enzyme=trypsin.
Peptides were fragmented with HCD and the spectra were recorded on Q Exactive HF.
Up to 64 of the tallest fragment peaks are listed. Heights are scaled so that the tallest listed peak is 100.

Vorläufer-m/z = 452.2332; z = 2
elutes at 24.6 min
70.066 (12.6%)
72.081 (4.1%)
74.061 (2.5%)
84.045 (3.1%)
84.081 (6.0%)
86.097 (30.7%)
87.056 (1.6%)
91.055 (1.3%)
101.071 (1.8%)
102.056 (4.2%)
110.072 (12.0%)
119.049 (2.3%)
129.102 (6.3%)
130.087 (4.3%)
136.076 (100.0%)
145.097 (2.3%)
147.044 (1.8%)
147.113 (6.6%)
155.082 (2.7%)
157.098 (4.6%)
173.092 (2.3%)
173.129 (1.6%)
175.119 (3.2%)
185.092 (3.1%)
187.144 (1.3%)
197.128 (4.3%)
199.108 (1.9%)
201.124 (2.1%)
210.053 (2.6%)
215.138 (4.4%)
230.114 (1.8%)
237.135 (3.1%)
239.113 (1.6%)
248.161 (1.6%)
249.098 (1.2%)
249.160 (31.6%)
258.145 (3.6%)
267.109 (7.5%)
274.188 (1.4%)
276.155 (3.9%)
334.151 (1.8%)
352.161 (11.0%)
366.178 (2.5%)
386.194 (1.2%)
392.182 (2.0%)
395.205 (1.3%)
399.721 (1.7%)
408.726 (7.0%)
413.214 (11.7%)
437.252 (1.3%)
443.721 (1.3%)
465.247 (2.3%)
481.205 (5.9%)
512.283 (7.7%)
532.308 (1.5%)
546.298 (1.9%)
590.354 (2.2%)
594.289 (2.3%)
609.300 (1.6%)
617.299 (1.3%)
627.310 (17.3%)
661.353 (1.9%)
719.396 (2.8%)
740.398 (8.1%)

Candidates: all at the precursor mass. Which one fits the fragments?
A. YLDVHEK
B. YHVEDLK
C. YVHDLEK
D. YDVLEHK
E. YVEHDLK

(A)
Matching the b and y ions to the spectrum gives 7 for A, 2 for B, 3 for C, 3 for D and 4 for E.

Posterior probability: 99%
Assignments:
72.081 imm(V)
84.045 imm(E-H2O)
84.081 imm(K-NH3)
86.097 imm(L/I)
102.056 imm(E)
110.072 imm(H)
129.102 y1-H2O
130.087 y1-NH3
136.076 imm(Y)
147.113 y1
237.135 internal VH
239.113 internal HE-CO
249.098 internal HE-H2O
249.160 a2
258.145 y2-H2O
267.109 internal HE
276.155 y2
352.161 internal DVH
366.178 internal VHE
392.182 b3
395.205 y3-H2O
413.214 y3
443.721 precursor-NH3^2
465.247 internal LDVH
481.205 internal DVHE
512.283 y4
609.300 y5-H2O
627.310 y5
740.398 y6